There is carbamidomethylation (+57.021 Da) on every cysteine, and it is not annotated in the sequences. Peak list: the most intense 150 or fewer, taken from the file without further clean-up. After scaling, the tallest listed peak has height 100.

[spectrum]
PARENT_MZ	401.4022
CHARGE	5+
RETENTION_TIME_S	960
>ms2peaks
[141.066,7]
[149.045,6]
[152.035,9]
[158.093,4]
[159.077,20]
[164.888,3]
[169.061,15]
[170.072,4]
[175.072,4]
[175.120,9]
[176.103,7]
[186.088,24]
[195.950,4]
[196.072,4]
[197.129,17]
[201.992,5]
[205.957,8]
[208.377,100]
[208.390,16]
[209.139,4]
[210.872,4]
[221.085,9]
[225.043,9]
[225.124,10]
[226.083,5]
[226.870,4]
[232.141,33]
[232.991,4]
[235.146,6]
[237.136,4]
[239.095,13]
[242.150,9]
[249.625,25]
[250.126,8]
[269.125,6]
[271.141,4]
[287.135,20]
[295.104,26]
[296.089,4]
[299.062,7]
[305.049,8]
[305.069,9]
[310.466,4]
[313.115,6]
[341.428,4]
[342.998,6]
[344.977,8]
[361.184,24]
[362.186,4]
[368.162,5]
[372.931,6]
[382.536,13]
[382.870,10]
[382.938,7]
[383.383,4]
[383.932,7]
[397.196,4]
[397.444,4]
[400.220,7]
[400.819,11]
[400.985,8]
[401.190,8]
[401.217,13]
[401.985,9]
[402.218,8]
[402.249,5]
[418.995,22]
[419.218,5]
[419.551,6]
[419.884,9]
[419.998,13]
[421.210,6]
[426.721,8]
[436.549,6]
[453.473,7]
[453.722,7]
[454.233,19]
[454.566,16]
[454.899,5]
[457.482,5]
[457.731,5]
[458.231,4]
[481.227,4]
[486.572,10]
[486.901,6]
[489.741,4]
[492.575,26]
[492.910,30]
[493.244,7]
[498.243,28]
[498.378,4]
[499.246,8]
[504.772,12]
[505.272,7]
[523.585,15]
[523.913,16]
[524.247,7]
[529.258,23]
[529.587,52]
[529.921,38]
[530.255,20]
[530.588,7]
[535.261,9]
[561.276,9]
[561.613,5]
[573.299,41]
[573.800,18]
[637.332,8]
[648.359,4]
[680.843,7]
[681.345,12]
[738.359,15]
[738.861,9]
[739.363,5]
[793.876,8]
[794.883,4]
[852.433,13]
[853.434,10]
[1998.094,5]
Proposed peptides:
- TGQLQDSQHRPSAVHEGR (99%)
Mods: none | Chemical formula: C81H131N31O29 | Monoisotopic mass: 2001.9729 Da | Error: +0.9 ppm | Intensity explained: 37% | Bonds covered: 13 of 17 | Source protein: Prosaposin receptor GPR37 (Gpr37, Q9QY42) | Position in protein: 181-198
Peak labels: y1 at 175.12 | y2 at 232.14 | y3 at 361.18 | y4 at 498.24 | y4²⁺ at 249.63 | y8 at 852.43 | y8²⁺ at 426.72 | y9²⁺ at 504.77 | y10²⁺ at 573.30 | y10³⁺ at 382.54 | y11²⁺ at 637.33 | y12²⁺ at 680.84 | y12³⁺ at 454.23 | y13²⁺ at 738.36 | y13³⁺ at 492.58 | y14³⁺ at 535.26 | b2 at 159.08 | b3 at 287.14 | y1-NH3 at 158.09 | y14-NH3²⁺ at 793.88 | b2-H2O at 141.07 | b3-H2O at 269.13 | y4²⁺+i at 250.13 | y3+i at 362.19 | y10³⁺+i at 382.87 | y12³⁺+i at 454.57 | y12³⁺+2i at 454.90 | y13³⁺+i at 492.91 | y13³⁺+2i at 493.24 | y4+i at 499.25 | y9²⁺+i at 505.27 | y10²⁺+i at 573.80 | y13²⁺+i at 738.86 | y13²⁺+2i at 739.36 | y8+i at 853.43

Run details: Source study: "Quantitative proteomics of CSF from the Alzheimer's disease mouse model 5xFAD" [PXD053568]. Taxon: Mus musculus. The sample: material: cerebrospinal fluid. Cleaved with trypsin. Data were collected with HCD fragmentation on Q Exactive HF.